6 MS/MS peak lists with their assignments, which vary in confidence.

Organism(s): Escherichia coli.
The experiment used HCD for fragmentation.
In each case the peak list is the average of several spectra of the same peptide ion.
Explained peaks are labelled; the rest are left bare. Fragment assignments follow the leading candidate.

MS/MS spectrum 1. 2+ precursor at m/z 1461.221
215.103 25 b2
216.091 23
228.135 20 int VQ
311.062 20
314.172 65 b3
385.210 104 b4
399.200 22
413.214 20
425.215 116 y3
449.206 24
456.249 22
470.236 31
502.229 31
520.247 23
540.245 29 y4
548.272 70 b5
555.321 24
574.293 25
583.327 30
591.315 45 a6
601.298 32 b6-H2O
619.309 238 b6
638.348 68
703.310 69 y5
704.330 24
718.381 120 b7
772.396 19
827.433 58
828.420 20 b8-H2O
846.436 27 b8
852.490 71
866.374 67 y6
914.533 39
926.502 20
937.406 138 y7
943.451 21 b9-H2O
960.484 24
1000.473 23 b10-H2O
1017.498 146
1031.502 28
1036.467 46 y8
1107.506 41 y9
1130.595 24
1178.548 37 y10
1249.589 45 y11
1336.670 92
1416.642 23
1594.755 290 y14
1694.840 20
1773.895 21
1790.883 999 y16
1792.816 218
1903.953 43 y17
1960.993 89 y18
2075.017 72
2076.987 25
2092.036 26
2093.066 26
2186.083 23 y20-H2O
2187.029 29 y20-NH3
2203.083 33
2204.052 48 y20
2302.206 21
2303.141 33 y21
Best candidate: DVVAYAVQN(deam)GIPVPTFAAAVAYYDSYR 90% or DVVAYAVQ(deam)NGIPVPTFAAAVAYYDSYR 10%

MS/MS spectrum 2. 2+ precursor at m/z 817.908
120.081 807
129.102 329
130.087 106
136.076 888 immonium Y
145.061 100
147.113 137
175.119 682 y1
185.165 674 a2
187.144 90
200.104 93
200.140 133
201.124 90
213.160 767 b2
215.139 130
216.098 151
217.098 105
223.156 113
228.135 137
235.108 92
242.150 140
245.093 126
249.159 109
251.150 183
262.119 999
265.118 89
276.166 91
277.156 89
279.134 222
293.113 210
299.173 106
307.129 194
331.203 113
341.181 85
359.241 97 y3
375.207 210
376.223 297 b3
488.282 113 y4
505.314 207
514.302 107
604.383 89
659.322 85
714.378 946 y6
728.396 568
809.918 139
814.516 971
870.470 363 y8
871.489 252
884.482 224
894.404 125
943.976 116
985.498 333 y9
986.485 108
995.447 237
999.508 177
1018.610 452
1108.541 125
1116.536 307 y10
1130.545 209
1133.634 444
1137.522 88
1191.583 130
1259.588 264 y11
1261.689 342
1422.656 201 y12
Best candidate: VLYE(me)MDGVPEELAR 65% or VLYEMD(me)GVPEELAR 20% or VLYEMDGVPE(me)ELAR 10%
Protein match: Large ribosomal subunit protein uL16 (rplP, P0ADY7)

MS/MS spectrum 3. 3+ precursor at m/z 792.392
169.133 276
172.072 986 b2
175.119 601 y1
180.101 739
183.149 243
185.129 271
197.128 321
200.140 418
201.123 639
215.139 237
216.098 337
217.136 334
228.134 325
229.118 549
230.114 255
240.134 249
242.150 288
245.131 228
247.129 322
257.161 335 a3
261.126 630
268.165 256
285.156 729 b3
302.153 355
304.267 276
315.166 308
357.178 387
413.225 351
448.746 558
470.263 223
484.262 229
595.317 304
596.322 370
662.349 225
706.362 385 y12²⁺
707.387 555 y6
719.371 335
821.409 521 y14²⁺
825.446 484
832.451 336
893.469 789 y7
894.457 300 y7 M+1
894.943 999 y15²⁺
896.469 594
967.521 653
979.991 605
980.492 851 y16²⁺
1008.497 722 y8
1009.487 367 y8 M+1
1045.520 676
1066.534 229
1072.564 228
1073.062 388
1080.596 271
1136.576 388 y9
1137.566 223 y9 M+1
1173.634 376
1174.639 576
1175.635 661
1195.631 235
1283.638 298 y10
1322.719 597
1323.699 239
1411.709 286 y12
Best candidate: GNIMK(carb)FTEGAFKDWGYQLAR 99%
Protein match: Isocitrate dehydrogenase [NADP] (icd, P08200)

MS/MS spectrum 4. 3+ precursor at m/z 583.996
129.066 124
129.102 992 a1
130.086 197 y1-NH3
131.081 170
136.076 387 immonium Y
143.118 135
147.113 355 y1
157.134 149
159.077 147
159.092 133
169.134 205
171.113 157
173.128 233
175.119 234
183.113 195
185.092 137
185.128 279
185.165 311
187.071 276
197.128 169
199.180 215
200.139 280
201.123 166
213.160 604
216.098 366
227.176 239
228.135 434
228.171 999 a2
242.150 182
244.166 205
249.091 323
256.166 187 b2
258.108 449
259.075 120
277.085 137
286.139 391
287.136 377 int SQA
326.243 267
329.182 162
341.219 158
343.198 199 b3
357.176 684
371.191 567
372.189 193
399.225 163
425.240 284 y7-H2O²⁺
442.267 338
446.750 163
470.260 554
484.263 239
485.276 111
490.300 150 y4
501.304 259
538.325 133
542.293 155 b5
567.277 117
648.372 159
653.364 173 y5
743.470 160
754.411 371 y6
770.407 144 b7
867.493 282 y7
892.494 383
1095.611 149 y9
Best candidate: K(fo)VSQALDILTYTNKK 98%
Protein match: Large ribosomal subunit protein uL22 (rplV, P61175)

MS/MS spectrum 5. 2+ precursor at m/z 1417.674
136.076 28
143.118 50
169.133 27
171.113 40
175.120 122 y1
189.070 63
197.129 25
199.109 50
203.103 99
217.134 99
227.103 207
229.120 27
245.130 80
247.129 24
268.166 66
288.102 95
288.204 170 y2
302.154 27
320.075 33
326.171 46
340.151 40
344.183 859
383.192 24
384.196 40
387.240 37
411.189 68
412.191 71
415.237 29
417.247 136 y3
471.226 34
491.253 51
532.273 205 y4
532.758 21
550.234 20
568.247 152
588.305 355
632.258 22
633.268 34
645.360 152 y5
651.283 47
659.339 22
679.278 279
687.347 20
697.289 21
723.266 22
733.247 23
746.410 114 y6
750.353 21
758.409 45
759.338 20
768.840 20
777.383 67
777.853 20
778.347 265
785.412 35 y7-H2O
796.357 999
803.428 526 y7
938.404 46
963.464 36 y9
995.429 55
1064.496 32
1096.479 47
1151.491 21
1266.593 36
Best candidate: EIIHQQMGGLRSCM(ox)GLTGCGTIDELR 40% or EIIHQQM(ox)GGLRSCMGLTGCGTIDELR 35% or EIIH(ox)QQMGGLRSCMGLTGCGTIDELR 15%
Protein match: Inosine-5'-monophosphate dehydrogenase (guaB, P0ADG7)

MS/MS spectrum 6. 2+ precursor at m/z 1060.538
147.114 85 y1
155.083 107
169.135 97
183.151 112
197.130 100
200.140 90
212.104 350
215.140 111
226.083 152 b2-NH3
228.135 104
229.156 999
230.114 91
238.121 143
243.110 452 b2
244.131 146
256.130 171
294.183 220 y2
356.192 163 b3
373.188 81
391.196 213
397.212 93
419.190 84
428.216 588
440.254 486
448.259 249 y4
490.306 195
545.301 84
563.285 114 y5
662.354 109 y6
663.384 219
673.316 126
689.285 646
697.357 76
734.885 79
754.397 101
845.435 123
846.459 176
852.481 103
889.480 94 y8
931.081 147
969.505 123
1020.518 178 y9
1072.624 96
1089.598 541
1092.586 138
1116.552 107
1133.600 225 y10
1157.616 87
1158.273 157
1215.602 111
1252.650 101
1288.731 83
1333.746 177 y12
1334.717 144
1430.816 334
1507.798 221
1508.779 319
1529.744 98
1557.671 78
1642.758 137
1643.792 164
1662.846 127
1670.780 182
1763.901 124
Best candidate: NQLTSNQ(deam)SILMNLVDGPFK 70% or NQLTSN(deam)QSILMNLVDGPFK 25%
Protein match: Ribosome association toxin RatA (ratA, P0AGL5)